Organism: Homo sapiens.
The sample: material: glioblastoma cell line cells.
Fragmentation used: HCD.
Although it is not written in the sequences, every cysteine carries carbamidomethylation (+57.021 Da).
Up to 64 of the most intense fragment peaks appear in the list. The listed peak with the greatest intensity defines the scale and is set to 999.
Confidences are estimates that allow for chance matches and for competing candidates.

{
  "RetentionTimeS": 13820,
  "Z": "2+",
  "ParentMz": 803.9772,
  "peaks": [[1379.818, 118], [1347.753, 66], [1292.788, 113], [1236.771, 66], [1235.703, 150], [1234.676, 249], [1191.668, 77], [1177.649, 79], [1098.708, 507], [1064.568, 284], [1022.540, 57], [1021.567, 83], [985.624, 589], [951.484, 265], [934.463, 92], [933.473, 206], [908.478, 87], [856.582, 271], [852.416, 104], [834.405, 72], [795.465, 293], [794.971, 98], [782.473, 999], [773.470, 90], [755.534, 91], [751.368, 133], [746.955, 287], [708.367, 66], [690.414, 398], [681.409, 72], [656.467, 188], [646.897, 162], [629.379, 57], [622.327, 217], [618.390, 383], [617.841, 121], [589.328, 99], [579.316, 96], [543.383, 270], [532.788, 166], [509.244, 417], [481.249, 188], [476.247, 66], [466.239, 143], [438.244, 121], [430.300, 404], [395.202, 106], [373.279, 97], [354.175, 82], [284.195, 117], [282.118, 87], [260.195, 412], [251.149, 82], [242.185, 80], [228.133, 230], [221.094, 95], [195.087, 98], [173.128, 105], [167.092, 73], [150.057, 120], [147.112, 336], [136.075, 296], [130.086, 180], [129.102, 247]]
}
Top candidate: [Carbamyl]-ALSGHLETVILGLLK
Confidence: firm, 99%
PTMs: carbamylation on the N-terminus
Monoisotopic mass: 1605.9454 Da
Share of listed intensity explained: 77%
Precursor neutral mass: 1605.940 Da
Residues the ladder does not order: none
Labelled peaks:
* 985.624 = y9
* 1098.708 = y10
* 509.244 = b5
* 260.195 = y2
* 430.300 = y4
* 690.414 = y13 2+
* 618.390 = y11 2+
* 147.112 = y1
* 795.465 = precursor-NH3 2+
* 746.955 = y14 2+
* 1064.568 = b10
* 856.582 = y8
* 543.383 = y5
* 951.484 = b9
* 1234.676 = b12
* 129.102 = y1-H2O
* 228.133 = b2
* 622.327 = b6
* 933.473 = b9-H2O
* 656.467 = y6
* 481.249 = a5
* 130.086 = y1-NH3
* 532.788 = b10 2+
* 646.897 = y12 2+
* 751.368 = b7
* 617.841 = b12 2+
* 1379.818 = y13
* 284.195 = internal ILG
* 1292.788 = y12
* 395.202 = internal LSGH
* 852.416 = b8
* 589.328 = b11 2+
* 794.971 = precursor-H2O 2+
* 195.087 = internal GH
* 373.279 = y3
* 755.534 = y7
* 282.118 = internal SGH
* 251.149 = internal HL
* 354.175 = b4-H2O
* 242.185 = y2-H2O
* 1177.649 = b11
* 167.092 = internal GH-CO
* 834.405 = b8-H2O
* 681.409 = y13-H2O 2+
* 1347.753 = b13
* 476.247 = b9 2+